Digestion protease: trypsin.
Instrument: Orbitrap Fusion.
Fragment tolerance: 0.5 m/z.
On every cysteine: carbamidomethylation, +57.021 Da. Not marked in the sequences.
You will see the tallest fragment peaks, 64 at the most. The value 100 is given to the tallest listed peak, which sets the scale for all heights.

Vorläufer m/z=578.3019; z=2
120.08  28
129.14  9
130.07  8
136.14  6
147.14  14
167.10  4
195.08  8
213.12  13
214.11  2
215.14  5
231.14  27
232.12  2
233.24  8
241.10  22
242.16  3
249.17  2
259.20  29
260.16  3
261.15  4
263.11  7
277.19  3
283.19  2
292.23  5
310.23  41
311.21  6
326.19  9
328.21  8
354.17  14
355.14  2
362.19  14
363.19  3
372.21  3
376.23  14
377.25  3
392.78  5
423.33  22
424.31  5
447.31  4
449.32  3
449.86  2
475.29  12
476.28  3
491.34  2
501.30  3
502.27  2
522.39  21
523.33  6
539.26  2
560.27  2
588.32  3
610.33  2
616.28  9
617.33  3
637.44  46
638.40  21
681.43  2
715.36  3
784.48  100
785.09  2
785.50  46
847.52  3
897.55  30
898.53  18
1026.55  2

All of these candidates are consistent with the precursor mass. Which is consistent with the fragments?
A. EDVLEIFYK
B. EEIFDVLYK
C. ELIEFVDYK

B
How many b and y ions does each candidate match? 3 for A, 12 for B and 4 for C.

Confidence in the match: 99%
Peak labels: 784.48 = y6+, 637.44 = y5+, 310.23 = y2+, 897.55 = y7+, 259.20 = b2+, 120.08 = imm. F, 231.14 = a2+, 423.33 = y3+, 241.10 = b2-H2O+, 638.40 = y5+ iso1, 522.39 = y4+, 898.53 = y7+ iso1, 354.17 = b3-H2O+, 147.14 = y1+, 616.28 = b5-H2O+, 129.14 = y1-H2O+, 523.33 = y4+ iso1, 136.14 = imm. Y, 392.78 = y6++, 424.31 = y3+ iso1, 292.23 = y2-H2O+, 715.36 = b6-H2O+, 501.30 = b4-H2O+, 372.21 = b3+, 449.32 = y7++, 617.33 = b5-H2O+ iso1, 491.34 = a4+, 1026.55 = y8+, 355.14 = b3-H2O+ iso1